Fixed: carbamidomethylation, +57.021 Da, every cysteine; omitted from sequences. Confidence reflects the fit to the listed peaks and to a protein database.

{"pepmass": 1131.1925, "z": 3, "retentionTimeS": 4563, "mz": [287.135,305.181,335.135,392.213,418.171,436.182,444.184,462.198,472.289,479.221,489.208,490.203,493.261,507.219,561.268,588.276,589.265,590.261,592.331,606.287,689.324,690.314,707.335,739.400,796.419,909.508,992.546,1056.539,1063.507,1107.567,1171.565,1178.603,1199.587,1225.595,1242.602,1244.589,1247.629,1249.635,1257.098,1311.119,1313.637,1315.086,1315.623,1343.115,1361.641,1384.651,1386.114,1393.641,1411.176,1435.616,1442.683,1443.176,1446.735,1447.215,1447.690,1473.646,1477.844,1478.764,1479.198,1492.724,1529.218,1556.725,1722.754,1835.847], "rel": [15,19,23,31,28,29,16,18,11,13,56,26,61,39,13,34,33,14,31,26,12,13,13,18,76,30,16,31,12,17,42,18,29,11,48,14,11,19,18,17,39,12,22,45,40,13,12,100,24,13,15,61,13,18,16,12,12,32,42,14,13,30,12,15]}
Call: GYNTAVTGDDGVERDTAINEAADM[+15.9949]LGFVTSGTK (0.99)
Modifications: oxidation on M24
Elemental formula: C141H223N39O56S
Calculated monoisotopic mass: 3390.5522 Da
Precursor error: +1.0 ppm
Explained intensity: 78%
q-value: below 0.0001
Species: Ectocarpus siliculosus
Precursor neutral mass: 3390.556 Da
Peak assignments: {"y27^2+": 1393.64, "y8": 796.42, "y28^2+": 1443.18, "y5": 493.26, "b5-H2O": 489.21, "y12": 1242.60, "y26^2+": 1343.12, "y11": 1171.57, "y27-CH4SO^2+": 1361.64, "b5": 507.22, "y13": 1313.64, "b6-H2O": 588.28, "b6-NH3": 589.27, "y4": 392.21, "y10": 1056.54, "y6": 592.33, "y15": 1556.73, "y9": 909.51, "b4": 436.18, "y23^2+": 1199.59, "b4-H2O": 418.17, "b6": 606.29, "y28-CH4SO^2+": 1411.18, "b3": 335.14, "y3": 305.18, "y13-CH4SO": 1249.64, "y12-CH4SO": 1178.60, "y24^2+": 1257.10, "y7": 739.40, "y26-CH4SO^2+": 1311.12, "y11-CH4SO": 1107.57, "y10-CH4SO": 992.55, "internal-NTA": 287.14, "y14": 1442.68, "b18": 1835.85, "y15-CH4SO": 1492.72, "b7-NH3": 690.31, "y30^2+": 1529.22, "b7": 707.34, "a5": 479.22, "b7-H2O": 689.32, "b17": 1722.75}

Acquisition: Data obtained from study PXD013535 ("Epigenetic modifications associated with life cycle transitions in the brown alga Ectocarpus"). The sample was prepared from Ectocarpus siliculosus. Experimental condition: strain: Ec32; material: histones from isolated nuclei; extract: acid-extracted histones, SDS-PAGE gel band, protease digest. The protein sample was treated with trypsin for digestion. Measured on Q Exactive HF-X (HCD).